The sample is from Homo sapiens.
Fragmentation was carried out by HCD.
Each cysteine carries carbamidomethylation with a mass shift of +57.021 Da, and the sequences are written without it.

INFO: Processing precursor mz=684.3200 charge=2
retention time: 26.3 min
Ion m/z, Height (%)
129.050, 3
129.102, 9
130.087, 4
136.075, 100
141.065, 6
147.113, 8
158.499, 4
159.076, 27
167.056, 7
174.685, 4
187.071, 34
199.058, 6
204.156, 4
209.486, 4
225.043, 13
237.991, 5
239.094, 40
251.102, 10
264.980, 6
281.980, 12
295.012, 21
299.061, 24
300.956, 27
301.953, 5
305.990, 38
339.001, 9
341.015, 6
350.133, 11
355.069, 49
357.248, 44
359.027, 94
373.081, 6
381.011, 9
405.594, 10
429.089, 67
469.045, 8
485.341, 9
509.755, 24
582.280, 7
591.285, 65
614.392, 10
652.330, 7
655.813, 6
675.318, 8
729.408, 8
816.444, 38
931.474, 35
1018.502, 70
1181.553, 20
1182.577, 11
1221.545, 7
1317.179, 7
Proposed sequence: GEYSDSDEKPLK
P(correct): 99%
Modified residues: none | Formula: C58H90N14O24 | Calculated monoisotopic mass: 1366.6252 Da | Share of listed intensity explained: 52% | Species: Homo sapiens | Order taken from the database: P10-L11
Ion assignments: {"y1 +K": 147.113, "y3 +PL": 357.248, "y4 +K": 485.341, "y5 +E": 614.392, "y6 +D": 729.408, "y7 +S": 816.444, "y8 +D": 931.474, "y9 +S": 1018.502, "y9^2": 509.755, "y10 +Y": 1181.553, "y10^2": 591.285, "y11^2 +E": 655.813, "b2 +GE": 187.071, "b3 +Y": 350.133, "b11": 1221.545, "y1-H2O": 129.102, "y1-NH3": 130.087, "y10-H2O^2": 582.280, "a2": 159.076, "precursor-H2O^2": 675.318, "internal-YS": 251.102, "imm(Y)": 136.075}